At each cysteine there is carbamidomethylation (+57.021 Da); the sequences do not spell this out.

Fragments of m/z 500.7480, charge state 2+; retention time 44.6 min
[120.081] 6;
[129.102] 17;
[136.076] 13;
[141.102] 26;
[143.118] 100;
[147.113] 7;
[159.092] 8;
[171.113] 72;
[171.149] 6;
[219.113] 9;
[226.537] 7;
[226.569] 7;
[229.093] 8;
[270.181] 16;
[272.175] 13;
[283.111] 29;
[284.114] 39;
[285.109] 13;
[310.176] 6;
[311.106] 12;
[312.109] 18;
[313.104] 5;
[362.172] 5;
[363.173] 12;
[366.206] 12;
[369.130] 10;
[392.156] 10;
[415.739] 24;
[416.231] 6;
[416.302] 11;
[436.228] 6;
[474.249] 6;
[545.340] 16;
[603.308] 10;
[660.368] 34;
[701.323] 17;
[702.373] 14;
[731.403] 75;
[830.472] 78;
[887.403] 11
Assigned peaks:
m/z 147.113: y1 +K
m/z 310.176: y2 +Y
m/z 701.323: y5 +NNY
m/z 887.403: y6 +W
m/z 129.102: y1-H2O
m/z 272.175: a2
m/z 136.076: imm(Y)
m/z 159.092: imm(W)
Rank 1: LWNNYYK, strong
Modified residues: none
Precursor error: +0.0 ppm
Share of listed intensity explained: 12%
Backbone bonds with an ion: 4 of 6
Organism: Fervidobacterium pennivorans
Order not shown by the fragments: N3-Y5

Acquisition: Species sampled: Fervidobacterium pennivorans DSM 9078. The sample: strain: DSM 9078; genome: CP003260. Digestion: trypsin. Instrument for these spectra: Orbitrap Exploris 480.